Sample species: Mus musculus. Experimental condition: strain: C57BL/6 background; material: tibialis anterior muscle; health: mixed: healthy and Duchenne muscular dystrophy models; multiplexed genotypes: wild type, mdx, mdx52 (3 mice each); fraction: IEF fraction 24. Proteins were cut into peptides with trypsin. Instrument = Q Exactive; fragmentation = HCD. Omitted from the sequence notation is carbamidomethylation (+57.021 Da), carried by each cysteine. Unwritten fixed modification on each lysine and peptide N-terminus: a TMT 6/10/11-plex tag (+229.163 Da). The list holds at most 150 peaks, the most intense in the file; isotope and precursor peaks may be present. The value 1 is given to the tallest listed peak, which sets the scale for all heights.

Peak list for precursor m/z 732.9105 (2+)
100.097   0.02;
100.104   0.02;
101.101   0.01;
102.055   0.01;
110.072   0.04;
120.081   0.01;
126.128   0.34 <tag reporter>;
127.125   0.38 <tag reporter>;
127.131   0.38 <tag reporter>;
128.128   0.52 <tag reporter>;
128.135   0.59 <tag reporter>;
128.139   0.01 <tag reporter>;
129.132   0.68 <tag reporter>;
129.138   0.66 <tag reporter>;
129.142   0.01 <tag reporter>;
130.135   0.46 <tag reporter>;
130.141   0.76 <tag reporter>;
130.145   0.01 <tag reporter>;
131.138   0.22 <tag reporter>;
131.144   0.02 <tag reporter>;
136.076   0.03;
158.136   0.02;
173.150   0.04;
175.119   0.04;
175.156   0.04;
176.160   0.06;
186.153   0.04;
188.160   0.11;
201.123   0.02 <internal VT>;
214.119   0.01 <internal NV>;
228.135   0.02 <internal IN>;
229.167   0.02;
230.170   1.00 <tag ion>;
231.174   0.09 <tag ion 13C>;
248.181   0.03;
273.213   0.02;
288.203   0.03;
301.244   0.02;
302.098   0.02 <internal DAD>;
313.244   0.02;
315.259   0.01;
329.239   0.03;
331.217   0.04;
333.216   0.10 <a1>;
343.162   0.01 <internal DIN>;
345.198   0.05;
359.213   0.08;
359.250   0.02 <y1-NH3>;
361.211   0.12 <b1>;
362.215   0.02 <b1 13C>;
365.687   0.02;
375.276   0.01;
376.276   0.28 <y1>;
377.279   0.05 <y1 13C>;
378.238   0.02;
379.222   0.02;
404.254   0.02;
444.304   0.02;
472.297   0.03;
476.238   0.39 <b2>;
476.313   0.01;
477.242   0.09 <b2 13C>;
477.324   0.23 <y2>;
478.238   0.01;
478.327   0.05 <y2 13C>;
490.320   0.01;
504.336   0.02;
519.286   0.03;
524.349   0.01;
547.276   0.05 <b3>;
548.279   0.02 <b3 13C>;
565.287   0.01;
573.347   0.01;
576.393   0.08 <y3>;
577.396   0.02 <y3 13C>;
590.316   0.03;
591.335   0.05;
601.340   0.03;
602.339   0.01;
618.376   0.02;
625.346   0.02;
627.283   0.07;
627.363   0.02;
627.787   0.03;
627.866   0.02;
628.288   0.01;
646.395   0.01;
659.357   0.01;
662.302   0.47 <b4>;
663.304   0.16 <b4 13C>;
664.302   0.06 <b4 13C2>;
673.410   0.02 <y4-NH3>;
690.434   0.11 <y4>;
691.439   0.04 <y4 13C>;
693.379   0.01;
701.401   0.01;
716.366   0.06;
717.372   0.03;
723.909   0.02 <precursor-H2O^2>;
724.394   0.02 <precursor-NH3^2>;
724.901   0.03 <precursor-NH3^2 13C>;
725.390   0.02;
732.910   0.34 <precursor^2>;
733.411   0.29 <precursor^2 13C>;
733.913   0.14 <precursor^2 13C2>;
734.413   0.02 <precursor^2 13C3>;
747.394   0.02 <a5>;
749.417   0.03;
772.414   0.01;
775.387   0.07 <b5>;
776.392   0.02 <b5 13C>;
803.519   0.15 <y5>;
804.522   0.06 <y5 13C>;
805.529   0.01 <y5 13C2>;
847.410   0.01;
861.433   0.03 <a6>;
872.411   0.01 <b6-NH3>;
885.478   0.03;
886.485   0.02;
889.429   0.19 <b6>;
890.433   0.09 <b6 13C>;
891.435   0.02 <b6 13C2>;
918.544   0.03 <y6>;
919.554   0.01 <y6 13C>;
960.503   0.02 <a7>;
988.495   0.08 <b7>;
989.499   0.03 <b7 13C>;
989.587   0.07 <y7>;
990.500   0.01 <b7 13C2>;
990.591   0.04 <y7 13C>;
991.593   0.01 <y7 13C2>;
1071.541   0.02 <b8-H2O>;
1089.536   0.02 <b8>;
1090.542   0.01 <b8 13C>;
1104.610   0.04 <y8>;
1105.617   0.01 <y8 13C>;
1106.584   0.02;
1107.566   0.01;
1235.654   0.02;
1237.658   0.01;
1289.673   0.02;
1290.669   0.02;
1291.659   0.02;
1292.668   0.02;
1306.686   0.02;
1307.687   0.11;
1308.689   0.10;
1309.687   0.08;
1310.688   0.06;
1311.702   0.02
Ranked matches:
1. MDADINVTK	0.99
Chemical formula: C57[13C]8H111N13[15N]2O20S
Calculated mass: 1463.8060 Da
Precursor mass error: +0.3 ppm
Backbone bonds with an ion: 8 of 8
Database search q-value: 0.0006
Protein: Formin-binding protein 1 (Fnbp1, Q80TY0)
Position in protein: 158-166
Taxon: Mus musculus
Order not fixed by the main ion series: none